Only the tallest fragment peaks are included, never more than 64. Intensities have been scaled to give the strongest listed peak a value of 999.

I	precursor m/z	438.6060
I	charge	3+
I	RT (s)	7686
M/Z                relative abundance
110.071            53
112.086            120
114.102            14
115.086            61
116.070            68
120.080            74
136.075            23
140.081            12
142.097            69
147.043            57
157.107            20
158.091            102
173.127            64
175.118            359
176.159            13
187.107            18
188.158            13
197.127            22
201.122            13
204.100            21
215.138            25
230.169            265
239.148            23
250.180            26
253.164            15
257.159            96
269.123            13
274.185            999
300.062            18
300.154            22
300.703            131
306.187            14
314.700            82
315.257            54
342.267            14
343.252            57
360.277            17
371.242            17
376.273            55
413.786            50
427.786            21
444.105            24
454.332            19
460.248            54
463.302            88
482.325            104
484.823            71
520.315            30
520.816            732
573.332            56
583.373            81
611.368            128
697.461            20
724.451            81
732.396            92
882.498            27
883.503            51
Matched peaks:
m/z 175.118: y1
m/z 274.185: y2
m/z 460.248: y4
m/z 573.332: y5
m/z 343.252: b1
m/z 250.180: b2++
m/z 314.700: b3++
m/z 371.242: b4++
m/z 427.786: b5++
m/z 463.302: b6++
m/z 520.816: b7++
m/z 157.107: y1-H2O
m/z 158.091: y1-NH3
m/z 257.159: y2-NH3
m/z 482.325: b2-NH3
m/z 611.368: b3-NH3
m/z 306.187: b3-NH3++
m/z 724.451: b4-NH3
m/z 315.257: a1
m/z 300.154: internal-IAD
m/z 112.086: imm R-NH3
m/z 230.169: whole tag
Ranking:
* (tmt)-LREIIADVR (0.99)
Mods: a TMT 6/10/11-plex tag on the N-terminus
Molecular formula: C55[13C]4H105N16[15N]O16
Theoretical neutral mass: 1312.8030 Da
Backbone bonds with an ion: 8 of 8
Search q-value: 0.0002
Observed mass: 1312.796 Da
Residues the ladder does not order: none

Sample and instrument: Species listed for the study: Mus musculus and Rattus norvegicus. Proteins digested with trypsin, TMT 10-plex labelled, pooled, high-pH RP fractionated; biotinylated (formerly S-nitrosated) peptides enriched by avidin affinity; nano-LC C18 on Orbitrap, data-dependent CID MS/MS. The digest was prepared with trypsin. MS instrument: Q Exactive HF.